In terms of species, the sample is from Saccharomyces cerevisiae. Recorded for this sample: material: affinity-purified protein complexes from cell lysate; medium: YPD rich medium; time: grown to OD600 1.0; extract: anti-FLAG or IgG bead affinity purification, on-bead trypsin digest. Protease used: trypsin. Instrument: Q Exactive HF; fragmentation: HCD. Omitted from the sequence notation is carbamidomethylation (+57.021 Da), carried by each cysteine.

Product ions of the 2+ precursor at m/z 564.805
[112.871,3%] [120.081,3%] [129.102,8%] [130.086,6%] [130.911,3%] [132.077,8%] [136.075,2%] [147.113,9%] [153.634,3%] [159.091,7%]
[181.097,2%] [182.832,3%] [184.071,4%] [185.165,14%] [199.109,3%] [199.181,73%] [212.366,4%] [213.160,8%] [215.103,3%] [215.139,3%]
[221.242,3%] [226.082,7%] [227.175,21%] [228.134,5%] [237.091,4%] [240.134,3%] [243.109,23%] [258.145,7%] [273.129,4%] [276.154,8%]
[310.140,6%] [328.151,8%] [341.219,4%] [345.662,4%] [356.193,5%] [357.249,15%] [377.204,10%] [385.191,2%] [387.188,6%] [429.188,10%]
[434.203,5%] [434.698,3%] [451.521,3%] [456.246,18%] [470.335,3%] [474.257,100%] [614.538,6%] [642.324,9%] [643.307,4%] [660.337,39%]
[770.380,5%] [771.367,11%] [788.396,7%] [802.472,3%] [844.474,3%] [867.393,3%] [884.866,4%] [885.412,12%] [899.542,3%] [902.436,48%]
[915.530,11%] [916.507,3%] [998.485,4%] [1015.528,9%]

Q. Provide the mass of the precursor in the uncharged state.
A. 1127.595 Da, where the mass equals 2 times (m/z − 1.00728).

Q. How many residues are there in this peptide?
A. A total of 9 residues.

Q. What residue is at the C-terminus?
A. The residue is lysine (K).

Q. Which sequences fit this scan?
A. LLNQWPTEK - confident

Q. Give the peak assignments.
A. y1-18 = 129.102 | y1-17 = 130.086 | y1 = 147.113 | imm W = 159.091 | int PT-18 = 181.097 | int PT = 199.109 | a2 = 199.181 | b2 = 227.175 | int LN = 228.134 | int NQ = 243.109 | y2-18 = 258.145 | y2 = 276.154 | int PTE-18 = 310.140 | int PTE = 328.151 | b3 = 341.219 | int LNQ = 356.193 | y3 = 377.204 | int WPT = 385.191 | int NQW = 429.188 | y4-18 = 456.246 | y4 = 474.257 | y5-18 = 642.324 | y5-17 = 643.307 | y5 = 660.337 | y6-18 = 770.380 | y6-17 = 771.367 | y6 = 788.396 | y7-17 = 885.412 | y7 = 902.436 | y8-17 = 998.485 | y8 = 1015.528

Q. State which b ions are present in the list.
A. b2 and b3.

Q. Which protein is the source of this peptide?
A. Multifunctional protein URA2 (URA2, P07259), residues 1619 to 1627.